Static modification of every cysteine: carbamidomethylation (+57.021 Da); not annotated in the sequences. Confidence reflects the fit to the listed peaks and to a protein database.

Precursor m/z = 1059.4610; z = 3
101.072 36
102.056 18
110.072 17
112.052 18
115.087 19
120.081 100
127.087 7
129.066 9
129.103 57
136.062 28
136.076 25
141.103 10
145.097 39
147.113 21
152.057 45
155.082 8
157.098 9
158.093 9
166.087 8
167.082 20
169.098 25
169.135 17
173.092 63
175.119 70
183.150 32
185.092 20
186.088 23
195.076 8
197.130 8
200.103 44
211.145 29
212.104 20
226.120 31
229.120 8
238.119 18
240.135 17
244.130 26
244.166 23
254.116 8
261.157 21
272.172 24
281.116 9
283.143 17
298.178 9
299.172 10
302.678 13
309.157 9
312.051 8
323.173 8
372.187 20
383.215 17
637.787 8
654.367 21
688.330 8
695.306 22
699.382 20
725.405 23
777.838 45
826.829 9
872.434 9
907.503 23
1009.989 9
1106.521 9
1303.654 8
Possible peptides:
1) TAAQFSVS(ph)PSTFQS(ph)PISSSSFM(ox)ASALAHR (0.15)
2) TAAQFSVSPSTFQS(ph)PIS(ph)SSSFM(ox)ASALAHR (0.05)
3) TAAQFSVSPSTFQS(ph)PISS(ph)SSFM(ox)ASALAHR (0.05)
4) TAAQFSVS(ph)PSTFQSPIS(ph)SSSFM(ox)ASALAHR (0.05)
5) something else (0.70)
The doubt is over which residue is modified.
Precursor neutral mass: 3175.361 Da
Ion assignments, taking the likeliest candidate: 101.07 (Q immonium), 110.07 (H immonium), 120.08 (F immonium), 145.10 (a(2)), 155.08 (b(2)-18), 158.09 (y(1)-17), 173.09 (b(2)), 175.12 (y(1)), 226.12 (b(3)-18), 244.13 (b(3)), 298.18 (int PIS), 372.19 (b(4)), 383.22 (y(3)), 654.37 (y(6)), 688.33 (b(7)-17), 725.41 (y(7)), 872.43 (y(8))

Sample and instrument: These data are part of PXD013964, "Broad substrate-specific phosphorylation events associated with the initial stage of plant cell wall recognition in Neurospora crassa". Organism(s): Neurospora crassa. Sample conditions: strain: FGSC 2489; genotype: wild type; medium: Vogel's salts, pre-grown on 2% sucrose; treatment: glucomannodextrins; dose: 2 mM; time: 2 minute; extract: IMAC phosphopeptide enrichment. Digestion was done with trypsin. MS instrument: Q Exactive.